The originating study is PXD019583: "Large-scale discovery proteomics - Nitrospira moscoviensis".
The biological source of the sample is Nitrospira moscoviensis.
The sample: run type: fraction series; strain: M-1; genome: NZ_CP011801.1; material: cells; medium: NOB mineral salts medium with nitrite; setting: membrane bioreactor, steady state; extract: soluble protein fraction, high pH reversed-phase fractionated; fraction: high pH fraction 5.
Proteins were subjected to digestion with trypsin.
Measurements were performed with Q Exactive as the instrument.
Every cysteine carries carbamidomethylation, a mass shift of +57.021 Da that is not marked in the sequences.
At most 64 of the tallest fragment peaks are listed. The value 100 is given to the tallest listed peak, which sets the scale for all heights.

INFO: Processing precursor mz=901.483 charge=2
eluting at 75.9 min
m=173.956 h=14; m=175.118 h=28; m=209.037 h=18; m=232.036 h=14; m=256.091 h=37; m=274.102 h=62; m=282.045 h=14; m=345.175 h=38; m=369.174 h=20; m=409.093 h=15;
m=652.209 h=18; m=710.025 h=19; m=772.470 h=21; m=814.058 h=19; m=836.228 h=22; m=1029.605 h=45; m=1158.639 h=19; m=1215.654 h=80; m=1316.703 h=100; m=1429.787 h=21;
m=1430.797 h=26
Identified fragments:
175.118	y1
256.091	b3-H2O
274.102	b3
772.470	y7
1029.605	y10
1158.639	y11
1215.654	y12
1316.703	y13
1429.787	y14
1430.797	y14 isotope
Ranked matches:
1) GTDVLTGESGLTIAQIAR	fairly high, 90%
Modifications: none | Elemental formula: C76H132N22O28 | Calculated monoisotopic mass: 1800.9581 Da | Intensity explained: 68% | Protein: Aconitate hydratase A (acnA, A0A0K2G845) | Taxon: Nitrospira moscoviensis | Order taken from the database: G1-D3, S9-L11, T12-A17